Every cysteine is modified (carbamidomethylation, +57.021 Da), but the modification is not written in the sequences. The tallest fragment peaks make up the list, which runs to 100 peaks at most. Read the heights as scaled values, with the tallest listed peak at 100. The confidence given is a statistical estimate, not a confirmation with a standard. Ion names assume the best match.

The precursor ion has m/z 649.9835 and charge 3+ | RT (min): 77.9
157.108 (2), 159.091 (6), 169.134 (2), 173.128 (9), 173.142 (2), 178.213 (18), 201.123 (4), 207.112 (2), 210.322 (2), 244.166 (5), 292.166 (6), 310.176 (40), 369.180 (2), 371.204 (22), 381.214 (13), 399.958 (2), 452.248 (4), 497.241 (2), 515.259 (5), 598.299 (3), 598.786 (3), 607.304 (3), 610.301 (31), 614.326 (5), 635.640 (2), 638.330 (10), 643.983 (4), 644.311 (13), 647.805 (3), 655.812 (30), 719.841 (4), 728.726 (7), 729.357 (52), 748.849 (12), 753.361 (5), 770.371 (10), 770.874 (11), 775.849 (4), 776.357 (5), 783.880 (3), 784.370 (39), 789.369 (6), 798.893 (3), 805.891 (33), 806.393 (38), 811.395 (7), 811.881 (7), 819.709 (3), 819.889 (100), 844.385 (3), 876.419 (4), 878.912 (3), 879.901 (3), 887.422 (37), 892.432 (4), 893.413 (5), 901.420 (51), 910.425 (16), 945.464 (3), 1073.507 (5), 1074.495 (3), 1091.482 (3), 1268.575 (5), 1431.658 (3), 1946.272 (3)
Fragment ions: {"159.09": "imm W", "292.17": "y2-H2O", "310.18": "y2", "371.20": "b3", "381.21": "y3", "452.25": "y4", "497.24": "b5-H2O", "515.26": "b5", "598.30": "b10 2+", "610.30": "y9 2+", "614.33": "b6", "638.33": "y5", "643.98": "parent-H2O 3+", "644.31": "parent-NH3 3+", "655.81": "b11 2+", "729.36": "b7", "748.85": "b12 2+", "753.36": "y6", "775.85": "b13-NH3 2+", "776.36": "b13-NH3 2+ isotope", "784.37": "b13 2+", "789.37": "y13 2+", "819.89": "b14 2+", "876.42": "b8", "887.42": "y15-H2O 2+", "892.43": "y7-NH3", "901.42": "b15 2+"}
Proposed sequence: RVDGSVDFYRDWAAYK (0.99)
PTMs: none; Elemental formula: C89H126N24O26; Precursor error: +0.6 ppm; Share of listed intensity explained: 68%; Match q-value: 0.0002

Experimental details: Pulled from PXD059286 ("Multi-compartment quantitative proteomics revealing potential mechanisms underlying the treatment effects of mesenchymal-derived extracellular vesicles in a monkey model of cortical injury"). The sample is from Macaca mulatta. Peptides were produced with trypsin as the protease. For these measurements the instrument was Orbitrap Fusion Lumos and fragmentation was done by HCD.